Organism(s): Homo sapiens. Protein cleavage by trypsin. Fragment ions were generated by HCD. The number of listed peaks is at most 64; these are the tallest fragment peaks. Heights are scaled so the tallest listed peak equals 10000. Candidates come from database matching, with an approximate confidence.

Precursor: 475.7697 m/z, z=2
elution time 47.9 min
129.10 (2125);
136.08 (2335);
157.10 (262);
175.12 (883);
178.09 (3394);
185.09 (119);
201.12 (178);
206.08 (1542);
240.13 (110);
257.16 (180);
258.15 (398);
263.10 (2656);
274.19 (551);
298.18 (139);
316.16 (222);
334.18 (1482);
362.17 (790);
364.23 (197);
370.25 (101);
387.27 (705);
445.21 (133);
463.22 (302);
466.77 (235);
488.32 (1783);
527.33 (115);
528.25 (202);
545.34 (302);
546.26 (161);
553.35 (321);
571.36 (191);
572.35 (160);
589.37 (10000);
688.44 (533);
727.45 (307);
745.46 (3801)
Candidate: [Acetyl]-YGVTTLVR
Probability correct: 0.50
Lower-ranked matches: [Acetyl]-YGVTTIVR, 0.50
Mass alone cannot separate the I and L versions.
Assigned peaks, assuming the first: 175.12 y1, 274.19 y2, 387.27 y3, 488.32 y4, 589.37 y5, 688.44 y6, 745.46 y7, 206.08 b1, 263.10 b2, 362.17 b3, 463.22 b4, 257.16 y2-NH3, 370.25 y3-NH3, 571.36 y5-H2O, 572.35 y5-NH3, 727.45 y7-H2O, 364.23 y7-H2O++, 445.21 b4-H2O, 546.26 b5-H2O, 178.09 a1, 334.18 a3, 466.77 prec-H2O++, 129.10 int GV-CO, 157.10 int GV, 201.12 int VT, 240.13 int GVT-H2O, 258.15 int GVT, 136.08 imm. Y